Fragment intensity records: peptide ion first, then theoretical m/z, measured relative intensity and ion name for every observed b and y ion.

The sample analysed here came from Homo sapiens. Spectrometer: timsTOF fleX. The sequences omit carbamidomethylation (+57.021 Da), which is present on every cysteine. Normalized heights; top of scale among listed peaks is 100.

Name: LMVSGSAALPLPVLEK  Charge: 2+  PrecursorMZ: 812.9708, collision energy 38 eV
* mass=575.286;height=33 = b6
* mass=717.360;height=36 = b8
* mass=830.444;height=12 = b9
* mass=908.582;height=45 = y8
* mass=927.497;height=26 = b10
* mass=979.619;height=100 = y9
* mass=1040.581;height=50 = b11
* mass=1050.656;height=98 = y10
* mass=1137.634;height=34 = b12
* mass=1137.688;height=50 = y11
* mass=1194.709;height=24 = y12

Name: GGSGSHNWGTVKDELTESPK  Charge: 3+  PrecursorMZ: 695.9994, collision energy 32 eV
* mass=914.447;height=94 = y16++
* mass=918.441;height=21 = y8
* mass=921.916;height=87 = b18++
* mass=941.386;height=100 = b10
* mass=942.958;height=94 = y17++
* mass=1040.454;height=40 = b11
* mass=1046.536;height=49 = y9
* mass=1145.605;height=23 = y10

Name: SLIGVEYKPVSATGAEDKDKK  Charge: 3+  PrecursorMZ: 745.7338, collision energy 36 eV
* mass=673.352;height=11 = y13++
* mass=883.452;height=27 = y16++
* mass=890.458;height=48 = y8
* mass=890.498;height=49 = b8
* mass=932.986;height=36 = y17++
* mass=961.497;height=100 = y18++
* mass=980.997;height=29 = b19++
* mass=991.505;height=47 = y9
* mass=1018.039;height=70 = y19++
* mass=1045.044;height=35 = b20++
* mass=1062.543;height=29 = y10
* mass=1149.575;height=30 = y11

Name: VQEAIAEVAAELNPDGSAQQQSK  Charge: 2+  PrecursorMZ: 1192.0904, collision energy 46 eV
* mass=833.411;height=74 = y8
* mass=840.446;height=35 = b8
* mass=911.483;height=73 = b9
* mass=982.520;height=73 = b10
* mass=1045.491;height=68 = y10
* mass=1111.563;height=65 = b11
* mass=1159.534;height=100 = y11
* mass=1224.647;height=77 = b12

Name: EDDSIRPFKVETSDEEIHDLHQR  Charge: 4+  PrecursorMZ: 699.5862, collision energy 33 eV
* mass=594.306;height=91 = b10++
* mass=804.866;height=19 = y13++
* mass=813.374;height=97 = b7
* mass=854.400;height=33 = y14++
* mass=874.902;height=76 = b15++
* mass=939.424;height=85 = b16++
* mass=960.442;height=43 = b8
* mass=995.966;height=75 = b17++
* mass=1047.533;height=100 = y8
* mass=1088.537;height=48 = b9
* mass=1218.617;height=48 = y20++

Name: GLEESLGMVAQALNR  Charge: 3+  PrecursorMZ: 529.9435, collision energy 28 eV
* mass=629.314;height=81 = b6
* mass=644.838;height=100 = y12++
* mass=902.488;height=34 = y8
* mass=959.509;height=19 = y9
* mass=987.482;height=90 = b10
* mass=1072.593;height=57 = y10

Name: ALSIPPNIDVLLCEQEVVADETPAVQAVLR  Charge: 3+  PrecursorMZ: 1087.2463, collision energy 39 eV
* mass=853.525;height=33 = y8
* mass=921.504;height=33 = b9
* mass=927.484;height=74 = y17++
* mass=954.573;height=62 = y9
* mass=1007.499;height=55 = y18++
* mass=1020.572;height=58 = b10
* mass=1064.041;height=47 = y19++
* mass=1083.616;height=62 = y10
* mass=1133.656;height=100 = b11
* mass=1198.643;height=50 = y11

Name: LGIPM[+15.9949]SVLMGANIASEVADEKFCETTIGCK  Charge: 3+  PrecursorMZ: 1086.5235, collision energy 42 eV
* mass=679.344;height=35 = y6
* mass=827.470;height=14 = b8
* mass=958.510;height=27 = b9
* mass=972.938;height=100 = y17++
* mass=1086.569;height=35 = b11
* mass=1122.020;height=26 = y20++
* mass=1313.696;height=63 = b13

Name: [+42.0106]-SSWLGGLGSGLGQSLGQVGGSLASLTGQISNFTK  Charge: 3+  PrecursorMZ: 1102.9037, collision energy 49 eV
* mass=887.426;height=24 = b9
* mass=894.468;height=44 = y8
* mass=904.481;height=67 = y18++
* mass=944.447;height=38 = b10
* mass=989.534;height=49 = y20++
* mass=995.516;height=81 = y9
* mass=1033.050;height=67 = y21++
* mass=1057.531;height=100 = b11
* mass=1108.600;height=98 = y10
* mass=1125.590;height=63 = y23++